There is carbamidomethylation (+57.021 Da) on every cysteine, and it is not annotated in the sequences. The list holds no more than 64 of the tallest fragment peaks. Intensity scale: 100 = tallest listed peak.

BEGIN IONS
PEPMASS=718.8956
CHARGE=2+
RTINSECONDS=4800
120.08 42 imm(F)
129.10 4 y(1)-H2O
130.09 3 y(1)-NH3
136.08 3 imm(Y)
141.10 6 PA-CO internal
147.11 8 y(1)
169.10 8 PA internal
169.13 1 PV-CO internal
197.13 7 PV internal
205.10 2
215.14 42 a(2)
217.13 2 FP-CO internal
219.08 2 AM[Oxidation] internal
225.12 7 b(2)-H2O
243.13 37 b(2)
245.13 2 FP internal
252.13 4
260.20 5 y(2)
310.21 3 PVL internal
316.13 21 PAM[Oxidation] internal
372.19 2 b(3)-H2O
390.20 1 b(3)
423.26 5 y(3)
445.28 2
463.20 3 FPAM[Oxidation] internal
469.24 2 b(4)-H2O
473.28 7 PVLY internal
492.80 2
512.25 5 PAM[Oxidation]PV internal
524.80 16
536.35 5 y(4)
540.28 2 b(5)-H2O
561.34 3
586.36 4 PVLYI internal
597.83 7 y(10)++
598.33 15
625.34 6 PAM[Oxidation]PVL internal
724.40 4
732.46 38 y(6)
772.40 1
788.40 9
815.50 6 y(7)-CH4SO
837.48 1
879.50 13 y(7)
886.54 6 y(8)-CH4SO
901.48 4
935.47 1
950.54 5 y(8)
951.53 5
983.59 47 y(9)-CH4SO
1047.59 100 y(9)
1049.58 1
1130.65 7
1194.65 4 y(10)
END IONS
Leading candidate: ELFPAM[Oxidation]PVLYIK (confidence 99%)
Molecular formula: C70H109N13O17S | Error: -1.3 ppm | Intensity explained: 86% | Bond coverage: 9 of 11 | From protein: Male fertility factor kl5 (kl-5, Q5LJN5) | Measured neutral mass: 1435.777 Da

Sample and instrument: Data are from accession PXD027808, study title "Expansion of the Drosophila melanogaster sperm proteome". Biological source: Drosophila melanogaster. Sperm in LDS buffer with reducing agent, 1D SDS-PAGE, in-gel trypsin digestion; nano C18 EASY-spray column, 120 min acetonitrile gradient; Q Exactive, data-dependent Top 20 MS/MS. Sample conditions: strain: w1118; material: sperm from seminal vesicles; time: 7 days old; medium: cornmeal medium. Digestion was done with trypsin. Instrument of acquisition: Q Exactive.